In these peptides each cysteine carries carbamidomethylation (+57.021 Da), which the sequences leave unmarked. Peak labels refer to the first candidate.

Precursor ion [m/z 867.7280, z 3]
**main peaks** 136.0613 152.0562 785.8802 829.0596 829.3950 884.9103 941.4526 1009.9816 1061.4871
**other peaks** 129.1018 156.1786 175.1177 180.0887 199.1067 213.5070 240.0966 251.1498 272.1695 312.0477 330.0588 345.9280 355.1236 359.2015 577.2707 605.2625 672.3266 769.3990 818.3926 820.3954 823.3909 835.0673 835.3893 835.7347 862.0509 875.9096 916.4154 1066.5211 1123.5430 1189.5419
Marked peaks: 175.12 [y1], 240.10 [b2-NH3], 251.15 [int(LH)], 272.17 [y2], 355.12 [b3-NH3], 359.20 [y3], 605.26 [b5-NH3], 672.33 [y6], 785.88 [y13(2+)], 820.40 [y14-H3PO4(2+)], 835.07 [precursor-H3PO4(3+)], 835.39 [y7], 862.05 [precursor-NH3(3+)], 884.91 [y15-H3PO4(2+)], 941.45 [y16-H3PO4(2+)], 1009.98 [y17-H3PO4(2+)], 1061.49 [y9], 1066.52 [y18-H3PO4(2+)], 1189.54 [y10]
Best match: QQDLHLES(ph)PQRQPEYSPESPR
Confidence in the match: 99%
Other contenders: none found
Calculated monoisotopic mass: 2600.1657 Da
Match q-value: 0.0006
Protein match: Coiled-coil domain-containing protein 86 (CCDC86, Q9H6F5)
Residues: 95-115
Order not shown by the fragments: Q1-S8, P9-R11, P13-E14, S16-E18

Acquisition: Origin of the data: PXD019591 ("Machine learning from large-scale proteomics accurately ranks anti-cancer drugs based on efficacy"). Species: Homo sapiens. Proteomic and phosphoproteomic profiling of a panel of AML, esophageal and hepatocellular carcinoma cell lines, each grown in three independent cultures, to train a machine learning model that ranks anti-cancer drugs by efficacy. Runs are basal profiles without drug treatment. The sample: material: cancer cell line. The digest was prepared with trypsin. Instrument = Q Exactive Plus.